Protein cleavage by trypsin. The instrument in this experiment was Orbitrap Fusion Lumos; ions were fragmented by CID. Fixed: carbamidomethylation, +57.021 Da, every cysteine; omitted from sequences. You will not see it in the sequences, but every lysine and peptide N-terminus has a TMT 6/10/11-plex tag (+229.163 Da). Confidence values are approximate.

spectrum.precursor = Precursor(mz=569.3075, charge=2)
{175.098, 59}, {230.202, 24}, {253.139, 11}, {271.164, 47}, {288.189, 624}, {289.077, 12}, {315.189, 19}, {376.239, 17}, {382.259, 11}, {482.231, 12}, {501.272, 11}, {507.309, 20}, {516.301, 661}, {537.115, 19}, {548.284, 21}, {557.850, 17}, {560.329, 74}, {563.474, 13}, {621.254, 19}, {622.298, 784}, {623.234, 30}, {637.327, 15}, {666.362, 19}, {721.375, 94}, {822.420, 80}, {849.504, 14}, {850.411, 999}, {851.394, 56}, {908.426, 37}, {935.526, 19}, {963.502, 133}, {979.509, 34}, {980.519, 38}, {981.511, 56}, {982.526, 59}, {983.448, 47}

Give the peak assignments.
271.164: y2-17; 516.301: y4; 622.298: b4; 721.375: b5; 822.420: a6; 850.411: b6; 851.394: y7; 963.502: b7

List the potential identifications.
1. GGYDVEIR (99%)

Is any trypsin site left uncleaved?
None were missed.

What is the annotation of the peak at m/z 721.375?
m/z 721.375 = b5; the first 5 residues (GGYDV), charge 1+.

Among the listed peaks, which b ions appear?
b4, b5, b6 and b7.